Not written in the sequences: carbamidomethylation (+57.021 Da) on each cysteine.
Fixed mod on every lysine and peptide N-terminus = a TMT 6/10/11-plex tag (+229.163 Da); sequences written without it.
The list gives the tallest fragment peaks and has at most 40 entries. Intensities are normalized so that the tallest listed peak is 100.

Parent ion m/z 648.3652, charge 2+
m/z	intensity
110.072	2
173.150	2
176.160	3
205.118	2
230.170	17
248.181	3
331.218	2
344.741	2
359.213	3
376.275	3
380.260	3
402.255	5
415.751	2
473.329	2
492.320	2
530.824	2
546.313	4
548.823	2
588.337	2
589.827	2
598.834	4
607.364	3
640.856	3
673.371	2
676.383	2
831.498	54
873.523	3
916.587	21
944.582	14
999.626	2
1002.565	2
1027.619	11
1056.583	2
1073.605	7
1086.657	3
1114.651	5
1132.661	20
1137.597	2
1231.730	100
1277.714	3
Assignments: 205.118 [y2 +SV], 359.213 [b1 +E], 831.498 [b3 +KD], 944.582 [b4 +I], 546.313 [b5(2+) +M(+15.99)], 589.827 [b6(2+) +S], 873.523 [y6-CH4SO], 1027.619 [b5-CH4SO], 1073.605 [b5-H2O], 1114.651 [b6-CH4SO], 331.218 [a1], 916.587 [a4], 230.170 [tag ion]
Matches: {"EKDIM(+15.99)SV": 0.98}
Chemical formula: C50[13C]8H100N10[15N]2O18S; Precursor error: -3.8 ppm; Bonds covered: 5 of 6; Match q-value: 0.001; Measured neutral mass: 1294.716 Da

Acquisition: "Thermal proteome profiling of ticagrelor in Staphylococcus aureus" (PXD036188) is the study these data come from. The sample analysed here came from Staphylococcus aureus. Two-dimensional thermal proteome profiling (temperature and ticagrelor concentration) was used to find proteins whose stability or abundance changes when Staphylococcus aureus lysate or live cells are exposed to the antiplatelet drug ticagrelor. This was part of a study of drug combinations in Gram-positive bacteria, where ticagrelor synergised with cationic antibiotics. Digestion of the proteins employed trypsin. Spectra were acquired on Q Exactive.